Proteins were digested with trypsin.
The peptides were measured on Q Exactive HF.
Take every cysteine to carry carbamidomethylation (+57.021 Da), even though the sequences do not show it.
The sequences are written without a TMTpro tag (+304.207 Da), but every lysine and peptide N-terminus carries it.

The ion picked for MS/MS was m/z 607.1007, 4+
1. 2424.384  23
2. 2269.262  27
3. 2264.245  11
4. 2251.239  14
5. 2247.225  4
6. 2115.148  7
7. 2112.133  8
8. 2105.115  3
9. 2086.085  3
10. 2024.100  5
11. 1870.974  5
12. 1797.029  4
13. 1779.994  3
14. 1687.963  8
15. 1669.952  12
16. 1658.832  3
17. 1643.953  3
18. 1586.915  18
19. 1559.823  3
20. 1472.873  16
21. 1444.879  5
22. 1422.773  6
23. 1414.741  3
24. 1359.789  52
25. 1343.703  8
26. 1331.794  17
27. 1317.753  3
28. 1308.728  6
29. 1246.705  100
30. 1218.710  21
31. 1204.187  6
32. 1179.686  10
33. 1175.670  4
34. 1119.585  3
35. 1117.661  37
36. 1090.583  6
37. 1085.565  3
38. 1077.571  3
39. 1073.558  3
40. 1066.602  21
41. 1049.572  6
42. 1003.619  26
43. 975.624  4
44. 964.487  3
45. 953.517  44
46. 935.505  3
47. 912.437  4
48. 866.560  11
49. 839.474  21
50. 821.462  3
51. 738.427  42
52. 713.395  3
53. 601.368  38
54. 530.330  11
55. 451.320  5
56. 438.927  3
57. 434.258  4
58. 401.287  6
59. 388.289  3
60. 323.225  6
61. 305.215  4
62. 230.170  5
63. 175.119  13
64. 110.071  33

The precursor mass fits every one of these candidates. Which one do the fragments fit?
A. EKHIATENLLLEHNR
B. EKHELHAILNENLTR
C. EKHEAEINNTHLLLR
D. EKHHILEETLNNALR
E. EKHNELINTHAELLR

Choice E (EKHNELINTHAELLR).

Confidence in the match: high, 99%
Explained peaks: imm H = 110.07; y1 = 175.12; intact tag = 305.22; y3 = 401.29; b1 = 434.26; y4 = 530.33; y5 = 601.37; b13+++ = 713.40; y6 = 738.43; y7-H2O = 821.46; y7 = 839.47; b2 = 866.56; y8-H2O = 935.51; y8 = 953.52; a3 = 975.62; b3 = 1003.62; y9-NH3 = 1049.57; y9 = 1066.60; b4 = 1117.66; y10 = 1179.69; a5 = 1218.71; b5 = 1246.71; y11 = 1308.73; a6 = 1331.79; b6 = 1359.79; y12 = 1422.77; a7 = 1444.88; b7 = 1472.87; y13 = 1559.82; b8 = 1586.92; b9-H2O = 1669.95; b9 = 1687.96